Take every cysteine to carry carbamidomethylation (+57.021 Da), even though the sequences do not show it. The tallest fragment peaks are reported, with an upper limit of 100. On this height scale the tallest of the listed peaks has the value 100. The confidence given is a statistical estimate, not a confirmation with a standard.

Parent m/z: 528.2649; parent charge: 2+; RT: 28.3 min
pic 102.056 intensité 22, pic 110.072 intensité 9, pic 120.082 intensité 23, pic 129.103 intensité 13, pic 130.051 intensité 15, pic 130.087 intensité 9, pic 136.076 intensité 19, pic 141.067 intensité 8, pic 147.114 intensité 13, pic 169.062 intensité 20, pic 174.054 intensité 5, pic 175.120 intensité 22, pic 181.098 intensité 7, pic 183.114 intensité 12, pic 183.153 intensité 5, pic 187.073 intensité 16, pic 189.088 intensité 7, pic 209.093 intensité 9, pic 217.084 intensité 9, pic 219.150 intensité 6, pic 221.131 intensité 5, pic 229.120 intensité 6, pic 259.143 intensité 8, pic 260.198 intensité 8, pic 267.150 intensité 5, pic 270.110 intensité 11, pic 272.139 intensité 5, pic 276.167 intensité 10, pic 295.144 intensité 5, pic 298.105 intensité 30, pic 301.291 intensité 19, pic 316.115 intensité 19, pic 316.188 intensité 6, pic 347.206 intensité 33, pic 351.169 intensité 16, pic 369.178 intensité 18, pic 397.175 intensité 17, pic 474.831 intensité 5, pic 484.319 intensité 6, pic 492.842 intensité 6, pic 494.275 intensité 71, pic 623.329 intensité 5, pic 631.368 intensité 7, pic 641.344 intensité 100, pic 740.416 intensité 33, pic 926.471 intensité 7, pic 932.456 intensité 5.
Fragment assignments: 175.120 = y1+ | 276.167 = y2+ | 347.206 = y3+ | 494.275 = y4+ | 641.344 = y5+ | 740.416 = y6+ | 926.471 = y8+ | 187.073 = b2+ | 316.115 = b3+ | 259.143 = y2-NH3+ | 623.329 = y5-H2O+ | 169.062 = b2-H2O+ | 298.105 = b3-H2O+ | 397.175 = b4-H2O+ | 102.056 = a1+ | 229.120 = internal EV | 267.150 = internal FF-CO | 295.144 = internal FF | 120.082 = immonium F
First choice: EGEVFFATR, 0.99
Modifications: none; Formula: C48H70N12O15; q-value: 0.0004; From protein: Aggrecan core protein (ACAN, P16112); Residues: 577-585; Species: Homo sapiens; Measured neutral mass: 1054.515 Da

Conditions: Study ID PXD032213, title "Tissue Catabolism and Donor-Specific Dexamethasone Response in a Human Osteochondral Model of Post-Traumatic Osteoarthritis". The sample was taken from Homo sapiens. Sample conditions: material: explant culture medium; clinical group: normal (Collins grade 0-1); treatment: mechanical injury + TNF-alpha/IL-6/sIL-6R; dose: 60% strain impact; 25 ng/mL TNF-alpha + 50 ng/mL IL-6 + 250 ng/mL sIL-6R; time: pooled medium days 3-21; medium: low-glucose phenol red-free DMEM. Cleaved with trypsin. The instrument was Q Exactive HF-X, and the fragmentation method was HCD.